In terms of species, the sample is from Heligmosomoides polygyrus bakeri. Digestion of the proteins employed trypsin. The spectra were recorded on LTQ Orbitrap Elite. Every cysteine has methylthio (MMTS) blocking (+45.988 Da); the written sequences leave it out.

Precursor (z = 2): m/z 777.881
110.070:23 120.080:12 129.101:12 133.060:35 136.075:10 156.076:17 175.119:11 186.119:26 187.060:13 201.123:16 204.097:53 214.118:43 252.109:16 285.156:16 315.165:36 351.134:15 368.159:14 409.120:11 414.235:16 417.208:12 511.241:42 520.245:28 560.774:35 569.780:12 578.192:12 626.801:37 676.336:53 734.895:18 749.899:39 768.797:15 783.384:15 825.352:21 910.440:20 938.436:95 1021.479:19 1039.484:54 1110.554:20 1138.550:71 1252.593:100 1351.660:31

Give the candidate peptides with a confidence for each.
YDRDQFITVNVAN, probability 0.99

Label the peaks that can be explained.
mz,ion
133.060,y_1
204.097,y_2
417.208,y_4
825.352,b_6
938.436,b_7
1039.484,b_8
520.245,b_8^2
1138.550,b_9
569.780,b_9^2
1252.593,b_10
626.801,b_10^2
1351.660,b_11
676.336,b_11^2
285.156,y_3-18
1021.479,b_8-18
511.241,b_8-18^2
560.774,b_9-18^2
910.440,a_7
1110.554,a_9
201.123,TV internal
214.118,VN internal
315.165,TVN internal
414.235,TVNV internal
120.080,F immonium
136.075,Y immonium

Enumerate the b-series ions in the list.
b6, b7, b8, b9, b10 and b11.

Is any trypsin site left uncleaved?
1 (after R3).

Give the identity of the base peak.
The annotation at m/z 1252.593 is b_10, which stands for the first 10 residues (YDRDQFITVN), charge 1+.

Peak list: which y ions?
y1, y2 and y4.